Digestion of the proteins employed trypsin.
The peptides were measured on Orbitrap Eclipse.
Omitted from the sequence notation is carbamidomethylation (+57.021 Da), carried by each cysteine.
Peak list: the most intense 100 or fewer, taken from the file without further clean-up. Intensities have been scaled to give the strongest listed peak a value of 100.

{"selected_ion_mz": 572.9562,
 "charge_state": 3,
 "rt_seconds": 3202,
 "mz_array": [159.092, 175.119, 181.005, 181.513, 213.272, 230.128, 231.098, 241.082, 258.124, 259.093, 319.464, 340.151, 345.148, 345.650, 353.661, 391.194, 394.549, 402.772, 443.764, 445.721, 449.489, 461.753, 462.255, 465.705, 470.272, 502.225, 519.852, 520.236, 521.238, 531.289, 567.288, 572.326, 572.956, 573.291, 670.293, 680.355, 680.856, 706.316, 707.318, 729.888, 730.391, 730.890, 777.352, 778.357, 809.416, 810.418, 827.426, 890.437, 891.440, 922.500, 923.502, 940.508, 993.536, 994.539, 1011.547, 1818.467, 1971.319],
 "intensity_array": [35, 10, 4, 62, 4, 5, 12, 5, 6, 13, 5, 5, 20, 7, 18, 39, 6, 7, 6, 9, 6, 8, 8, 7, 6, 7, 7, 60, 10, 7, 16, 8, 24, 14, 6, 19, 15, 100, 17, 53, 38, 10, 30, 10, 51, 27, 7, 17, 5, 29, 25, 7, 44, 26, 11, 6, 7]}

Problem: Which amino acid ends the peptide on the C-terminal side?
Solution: Arginine (R).

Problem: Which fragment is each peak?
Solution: Imm-W at 159.092, y1 at 175.119, int. AW-CO at 230.128, a2 at 231.098, b2-H2O at 241.082, int. AW at 258.124, b2 at 259.093, b3-H2O at 340.151, y5-NH3 2+ at 345.148, y5-NH3 2+ isotope at 345.650, y5 2+ at 353.661, y3 at 391.194, y7 2+ at 445.721, b8-H2O 2+ at 461.753, b8-H2O 2+ isotope at 462.255, int. ARLE at 470.272, y4-H2O at 502.225, y4 at 520.236, y4 isotope at 521.238, p 3+ at 572.956, p 3+ isotope at 573.291, y11 2+ at 680.355, y11 2+ isotope at 680.856, y5 at 706.316, y5 isotope at 707.318, y12 2+ at 729.888, y12 2+ isotope at 730.391, y12 2+ 2nd isotope at 730.890, y6 at 777.352, y6 isotope at 778.357, b7-H2O at 809.416, b7-H2O isotope at 810.418, b7 at 827.426, y7 at 890.437, y7 isotope at 891.440, b8-H2O at 922.500, b8-H2O isotope at 923.502, b8 at 940.508, b9-H2O at 993.536, b9-H2O isotope at 994.539, b9 at 1011.547

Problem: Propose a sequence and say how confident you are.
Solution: EEVARLELAWESER (99%)

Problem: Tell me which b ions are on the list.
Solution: b2, b7, b8 and b9.

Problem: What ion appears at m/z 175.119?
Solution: m/z 175.119 = y1; the last residue (R), charge 1+.

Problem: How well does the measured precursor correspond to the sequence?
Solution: Using the theoretical m/z of 572.9566, one obtains an error of -0.6 ppm.